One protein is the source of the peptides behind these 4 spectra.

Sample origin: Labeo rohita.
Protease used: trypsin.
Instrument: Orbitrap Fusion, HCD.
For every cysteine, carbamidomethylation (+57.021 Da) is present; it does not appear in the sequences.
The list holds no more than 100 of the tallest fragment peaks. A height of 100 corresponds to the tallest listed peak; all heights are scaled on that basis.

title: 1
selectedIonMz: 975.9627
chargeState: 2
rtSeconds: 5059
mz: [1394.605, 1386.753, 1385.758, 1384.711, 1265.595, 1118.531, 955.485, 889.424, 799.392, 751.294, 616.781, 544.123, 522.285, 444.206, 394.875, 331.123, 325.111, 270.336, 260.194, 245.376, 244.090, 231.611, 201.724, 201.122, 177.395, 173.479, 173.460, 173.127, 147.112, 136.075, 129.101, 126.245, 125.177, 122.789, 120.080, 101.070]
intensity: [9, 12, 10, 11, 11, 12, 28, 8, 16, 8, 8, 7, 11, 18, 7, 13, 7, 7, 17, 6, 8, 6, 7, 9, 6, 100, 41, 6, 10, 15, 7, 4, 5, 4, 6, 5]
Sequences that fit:
* ISQDLEM[Oxidation]YGVNYFDIK: 99%
What each peak is:
immonium Q: 101.070
immonium F: 120.080
y1-H2O: 129.101
immonium Y: 136.075
y1: 147.112
a2: 173.127
b2: 201.122
y2: 260.194
int SQD: 331.123
b4: 444.206
y4: 522.285
y6: 799.392
y8: 955.485
y9: 1118.531
y10: 1265.595
y11: 1394.605

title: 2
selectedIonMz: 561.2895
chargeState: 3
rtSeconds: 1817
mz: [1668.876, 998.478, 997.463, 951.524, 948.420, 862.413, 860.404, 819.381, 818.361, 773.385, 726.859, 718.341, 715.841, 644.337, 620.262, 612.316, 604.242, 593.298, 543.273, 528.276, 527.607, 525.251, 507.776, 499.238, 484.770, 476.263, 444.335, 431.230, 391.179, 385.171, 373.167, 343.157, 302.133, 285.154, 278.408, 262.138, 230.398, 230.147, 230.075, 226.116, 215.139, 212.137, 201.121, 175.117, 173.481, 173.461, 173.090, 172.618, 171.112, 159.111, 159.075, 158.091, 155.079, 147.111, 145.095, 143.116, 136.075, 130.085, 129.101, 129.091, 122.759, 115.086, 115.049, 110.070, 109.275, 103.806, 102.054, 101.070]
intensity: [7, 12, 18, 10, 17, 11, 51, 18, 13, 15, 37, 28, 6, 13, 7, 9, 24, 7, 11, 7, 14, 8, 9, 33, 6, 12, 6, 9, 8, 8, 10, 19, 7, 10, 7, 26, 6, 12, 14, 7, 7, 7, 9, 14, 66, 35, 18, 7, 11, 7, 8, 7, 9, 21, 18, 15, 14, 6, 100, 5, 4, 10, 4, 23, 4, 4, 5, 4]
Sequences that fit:
* TKNDILHSENVQAGR: 90%
What each peak is:
immonium Q: 101.070
immonium E: 102.054
immonium H: 110.070
y1-NH3: 158.091
y1: 175.117
b2-H2O: 212.137
b2: 230.147
int NDI: 343.157
y4: 431.230
y9^2: 499.238
y14^3: 527.607
y11^2: 612.316
y6: 644.337
y13-NH3^2: 718.341
y13^2: 726.859
y7: 773.385
y8: 860.404
y9: 997.463

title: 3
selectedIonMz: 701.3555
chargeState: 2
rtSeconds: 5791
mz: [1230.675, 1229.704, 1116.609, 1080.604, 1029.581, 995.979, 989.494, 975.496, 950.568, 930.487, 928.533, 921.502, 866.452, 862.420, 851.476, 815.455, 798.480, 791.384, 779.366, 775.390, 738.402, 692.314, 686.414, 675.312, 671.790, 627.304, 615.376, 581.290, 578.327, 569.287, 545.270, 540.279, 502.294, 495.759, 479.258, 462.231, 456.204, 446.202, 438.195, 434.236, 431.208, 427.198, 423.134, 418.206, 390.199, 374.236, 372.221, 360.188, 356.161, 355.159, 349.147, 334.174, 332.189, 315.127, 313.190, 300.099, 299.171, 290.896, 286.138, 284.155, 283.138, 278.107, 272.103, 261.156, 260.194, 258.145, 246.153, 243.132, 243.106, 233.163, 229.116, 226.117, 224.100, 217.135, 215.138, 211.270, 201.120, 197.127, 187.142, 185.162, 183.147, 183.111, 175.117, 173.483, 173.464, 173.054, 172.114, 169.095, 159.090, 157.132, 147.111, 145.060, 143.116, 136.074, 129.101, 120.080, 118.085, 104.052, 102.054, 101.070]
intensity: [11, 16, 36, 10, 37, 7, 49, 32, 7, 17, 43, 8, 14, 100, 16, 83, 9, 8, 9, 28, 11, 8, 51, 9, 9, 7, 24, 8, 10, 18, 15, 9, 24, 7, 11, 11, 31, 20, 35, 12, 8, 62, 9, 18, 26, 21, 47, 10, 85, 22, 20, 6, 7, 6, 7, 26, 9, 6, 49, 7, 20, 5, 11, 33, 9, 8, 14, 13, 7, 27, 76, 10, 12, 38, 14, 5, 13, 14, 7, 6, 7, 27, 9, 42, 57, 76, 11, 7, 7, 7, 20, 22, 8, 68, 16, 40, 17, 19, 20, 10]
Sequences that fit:
* [Gln->pyro-Glu]-QLMALSSELAEAR: 99%
What each peak is:
immonium Q: 101.070
immonium E: 102.054
immonium M: 104.052
y1: 175.117
a2: 197.127
y2: 246.153
b3: 356.161
b4: 427.198
b5: 540.279
b6: 627.304
y7: 775.390
y8: 862.420
y9: 975.496

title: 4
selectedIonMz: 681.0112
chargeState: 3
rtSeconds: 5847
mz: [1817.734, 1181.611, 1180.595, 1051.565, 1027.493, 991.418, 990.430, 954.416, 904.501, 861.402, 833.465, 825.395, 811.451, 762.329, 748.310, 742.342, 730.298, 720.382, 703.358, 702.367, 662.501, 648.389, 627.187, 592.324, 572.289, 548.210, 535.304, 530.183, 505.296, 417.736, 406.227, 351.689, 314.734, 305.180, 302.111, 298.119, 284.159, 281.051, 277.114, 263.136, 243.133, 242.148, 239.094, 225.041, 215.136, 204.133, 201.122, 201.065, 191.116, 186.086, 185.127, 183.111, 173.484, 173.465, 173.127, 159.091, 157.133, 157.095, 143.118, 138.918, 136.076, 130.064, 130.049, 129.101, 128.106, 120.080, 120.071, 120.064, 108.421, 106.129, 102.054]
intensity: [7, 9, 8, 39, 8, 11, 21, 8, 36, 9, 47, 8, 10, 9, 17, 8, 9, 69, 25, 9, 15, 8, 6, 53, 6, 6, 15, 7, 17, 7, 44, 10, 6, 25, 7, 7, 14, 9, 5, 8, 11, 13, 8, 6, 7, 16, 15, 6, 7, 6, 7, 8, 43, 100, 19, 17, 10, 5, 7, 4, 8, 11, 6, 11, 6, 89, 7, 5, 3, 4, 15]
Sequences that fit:
* VTTMDAELEFAIQSVTTGK: 99%
What each peak is:
immonium E: 102.054
immonium F: 120.080
y1-H2O: 129.101
int AI-CO: 157.133
a2: 173.127
b2-H2O: 183.111
int AI: 185.127
b2: 201.122
y2: 204.133
int EL-CO: 215.136
int IQ: 242.148
int EL: 243.133
int EF: 277.114
b3-H2O: 284.159
y3: 305.180
y7-H2O^2: 351.689
y4: 406.227
y5: 505.296
y6: 592.324
y7-H2O: 702.367
y7-NH3: 703.358
y7: 720.382
b7-H2O: 730.298
b7: 748.310
y8: 833.465
b8: 861.402
y9: 904.501
b9: 990.430
y10: 1051.565
y11: 1180.595

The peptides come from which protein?
Ezrin (H4Q32_011304, A0ABQ8LWB2).

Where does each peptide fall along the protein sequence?
VTTMDAELEFAIQSVTTGK (9-27), ISQDLEMYGVNYFDIK (181-196), QLMALSSELAEAR (521-533), TKNDILHSENVQAGR (539-553).

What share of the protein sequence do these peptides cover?
Residues covered: 63; residues in the protein: 577; coverage: 11%.